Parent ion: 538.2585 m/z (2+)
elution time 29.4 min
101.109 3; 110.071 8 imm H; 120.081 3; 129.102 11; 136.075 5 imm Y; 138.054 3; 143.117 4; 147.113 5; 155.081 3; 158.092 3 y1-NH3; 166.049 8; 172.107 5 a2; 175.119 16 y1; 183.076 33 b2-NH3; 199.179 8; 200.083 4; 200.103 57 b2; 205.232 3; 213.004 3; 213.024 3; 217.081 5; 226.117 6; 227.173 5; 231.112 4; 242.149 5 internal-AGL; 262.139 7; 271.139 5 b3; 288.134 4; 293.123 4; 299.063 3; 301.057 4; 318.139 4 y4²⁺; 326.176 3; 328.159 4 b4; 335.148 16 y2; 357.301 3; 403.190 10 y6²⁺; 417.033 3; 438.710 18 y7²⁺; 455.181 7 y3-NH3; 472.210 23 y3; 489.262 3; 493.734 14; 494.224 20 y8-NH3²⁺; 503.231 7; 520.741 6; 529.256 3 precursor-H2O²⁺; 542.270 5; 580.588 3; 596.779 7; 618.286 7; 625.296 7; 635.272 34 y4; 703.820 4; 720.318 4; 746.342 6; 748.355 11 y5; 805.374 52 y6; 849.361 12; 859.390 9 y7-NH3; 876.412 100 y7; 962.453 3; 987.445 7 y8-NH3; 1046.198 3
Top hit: AQAGLYHC(cam)R
Reliability: confident, 99%
Also possible: none in contention
Precursor error: -0.4 ppm
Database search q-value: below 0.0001
Source protein: Sialoadhesin (Siglec1, Q62230)
Location: 1502-1510
Species: Mus musculus
Residues the ladder does not order: A1-Q2

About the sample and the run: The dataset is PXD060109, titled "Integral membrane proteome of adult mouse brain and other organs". The specimen is from Mus musculus. The digest was prepared with trypsin.